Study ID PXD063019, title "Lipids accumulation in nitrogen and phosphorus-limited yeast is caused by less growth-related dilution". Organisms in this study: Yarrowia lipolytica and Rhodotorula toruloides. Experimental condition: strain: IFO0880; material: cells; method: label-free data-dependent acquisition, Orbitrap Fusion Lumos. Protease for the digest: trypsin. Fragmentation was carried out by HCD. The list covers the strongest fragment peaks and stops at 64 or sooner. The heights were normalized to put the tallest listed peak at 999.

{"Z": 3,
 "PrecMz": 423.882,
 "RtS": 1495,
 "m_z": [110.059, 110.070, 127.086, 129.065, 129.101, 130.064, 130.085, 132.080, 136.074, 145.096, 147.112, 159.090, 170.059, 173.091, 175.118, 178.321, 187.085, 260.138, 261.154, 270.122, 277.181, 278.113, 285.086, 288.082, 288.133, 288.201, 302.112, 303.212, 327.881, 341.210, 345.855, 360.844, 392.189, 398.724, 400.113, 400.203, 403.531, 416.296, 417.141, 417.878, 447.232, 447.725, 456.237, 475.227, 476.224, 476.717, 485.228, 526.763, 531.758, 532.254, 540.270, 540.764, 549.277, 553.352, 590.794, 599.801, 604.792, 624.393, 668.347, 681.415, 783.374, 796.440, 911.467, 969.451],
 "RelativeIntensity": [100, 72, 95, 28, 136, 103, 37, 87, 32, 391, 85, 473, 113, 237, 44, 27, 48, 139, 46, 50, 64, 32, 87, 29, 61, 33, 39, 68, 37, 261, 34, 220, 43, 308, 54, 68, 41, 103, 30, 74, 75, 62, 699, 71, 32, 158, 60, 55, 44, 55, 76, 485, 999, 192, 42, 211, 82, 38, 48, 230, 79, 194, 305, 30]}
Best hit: ATWDDGAHLRK (99%)
PTMs: none
Chemical formula: C55H84N18O17
Monoisotopic mass: 1268.6262 Da
Share of listed intensity explained: 76%
Bonds covered: 10 of 10
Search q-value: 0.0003
Order not shown by the fragments: none
Matched peaks: 147.112: y1 | 303.212: y2 | 416.296: y3 | 553.352: y4 | 277.181: y4(2+) | 624.393: y5 | 681.415: y6 | 341.210: y6(2+) | 796.440: y7 | 398.724: y7(2+) | 911.467: y8 | 456.237: y8(2+) | 549.277: y9(2+) | 599.801: y10(2+) | 400.203: y10(3+) | 173.091: b2 | 129.101: y1-H2O | 130.085: y1-NH3 | 447.232: y8-H2O(2+) | 447.725: y8-NH3(2+) | 540.270: y9-H2O(2+) | 540.764: y9-NH3(2+) | 590.794: y10-H2O(2+) | 145.096: a2 | 417.878: parent-H2O(3+) | 129.065: internal GA | 260.138: internal TW-CO | 270.122: internal TW-H2O | 288.082: internal DDG | 288.133: internal TW | 302.112: internal WD | 417.141: internal WDD | 110.070: immonium H | 159.090: immonium W